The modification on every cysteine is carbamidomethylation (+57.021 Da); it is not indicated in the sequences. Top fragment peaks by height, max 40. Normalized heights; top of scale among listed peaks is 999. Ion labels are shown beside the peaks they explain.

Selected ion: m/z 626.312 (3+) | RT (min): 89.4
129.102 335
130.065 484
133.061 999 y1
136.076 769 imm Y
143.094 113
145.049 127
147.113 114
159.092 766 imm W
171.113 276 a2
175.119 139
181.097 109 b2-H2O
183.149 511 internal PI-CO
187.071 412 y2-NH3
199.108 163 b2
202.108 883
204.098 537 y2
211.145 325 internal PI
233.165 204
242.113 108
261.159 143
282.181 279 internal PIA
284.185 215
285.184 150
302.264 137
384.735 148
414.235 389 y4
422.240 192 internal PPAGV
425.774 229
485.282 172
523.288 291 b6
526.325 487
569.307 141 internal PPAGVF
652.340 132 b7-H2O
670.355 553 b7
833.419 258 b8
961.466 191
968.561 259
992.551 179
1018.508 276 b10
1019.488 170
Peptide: TPPAGVFYQGWSATPIAN [0.99]
Mods: none | Monoisotopic mass: 1875.9155 Da | Matched intensity: 60% | Bonds covered: 8 of 17 | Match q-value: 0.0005 | Measured neutral mass: 1875.914 Da | Order not shown by the fragments: T1-P2, P3-V6, Q9-G10, W11-T14, P15-I16

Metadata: Protease used: trypsin. MS instrument: Q Exactive HF-X | fragmentation: HCD.